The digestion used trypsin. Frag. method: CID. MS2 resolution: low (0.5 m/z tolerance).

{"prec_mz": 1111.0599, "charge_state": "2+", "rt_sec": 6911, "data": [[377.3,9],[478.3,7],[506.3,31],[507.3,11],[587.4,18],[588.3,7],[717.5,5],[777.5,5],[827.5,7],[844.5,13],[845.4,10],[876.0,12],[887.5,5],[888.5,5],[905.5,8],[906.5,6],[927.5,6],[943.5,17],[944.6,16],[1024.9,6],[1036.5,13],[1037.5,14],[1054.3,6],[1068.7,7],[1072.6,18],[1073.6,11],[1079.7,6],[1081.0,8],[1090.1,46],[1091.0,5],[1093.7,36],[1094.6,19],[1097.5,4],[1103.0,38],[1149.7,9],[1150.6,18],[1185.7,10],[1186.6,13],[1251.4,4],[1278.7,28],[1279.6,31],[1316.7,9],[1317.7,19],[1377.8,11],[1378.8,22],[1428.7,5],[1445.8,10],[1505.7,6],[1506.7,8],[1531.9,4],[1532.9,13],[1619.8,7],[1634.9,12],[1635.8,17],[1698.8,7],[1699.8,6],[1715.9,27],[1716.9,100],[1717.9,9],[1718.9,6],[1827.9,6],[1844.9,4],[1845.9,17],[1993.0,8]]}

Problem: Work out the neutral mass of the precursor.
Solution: With 1.00728 as the proton mass, (m/z − 1.00728) × 2 = 2220.105 Da.

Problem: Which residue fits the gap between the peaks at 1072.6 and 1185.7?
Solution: It works out to 113.1, which fits leucine or isoleucine (L/I) (residue mass 113.1).

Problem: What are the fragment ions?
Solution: 587.4 -> y5 | 844.5 -> y7 | 943.5 -> y8 | 1072.6 -> y9 | 1185.7 -> y10 | 1316.7 -> y11 | 1531.9 -> y13 | 1715.9 -> y15 | 1844.9 -> y16 | 377.3 -> b1 | 506.3 -> b2 | 777.5 -> b5 | 905.5 -> b6 | 1036.5 -> b7 | 1149.7 -> b8 | 1278.7 -> b9 | 1377.8 -> b10 | 1505.7 -> b11 | 1634.9 -> b12 | 827.5 -> y7-NH3 | 1698.8 -> y15-NH3 | 1827.9 -> y16-NH3 | 887.5 -> b6-H2O | 888.5 -> b6-NH3 | 478.3 -> a2 | 1103.0 -> precursor-NH3^2+ | 507.3 -> b2 iso1 | 588.3 -> y5 iso1 | 906.5 -> b6 iso1 | 1073.6 -> y9 iso1 | 1699.8 -> y15-NH3 iso1

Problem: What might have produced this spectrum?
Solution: [TMT6plex]-FEPSSQMIEVQEGQNLR
Probability: 99%
Other possibilities: none close

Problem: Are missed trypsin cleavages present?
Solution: There are none.

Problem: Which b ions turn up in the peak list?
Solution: b1, b2, b5, b6, b7, b8, b9, b10, b11 and b12.

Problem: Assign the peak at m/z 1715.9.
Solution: Peak at m/z 1715.9, assigned y15: the last 15 residues (PSSQMIEVQEGQNLR), charge 1+.

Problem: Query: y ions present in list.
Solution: y5, y7, y8, y9, y10, y11, y13, y15 and y16.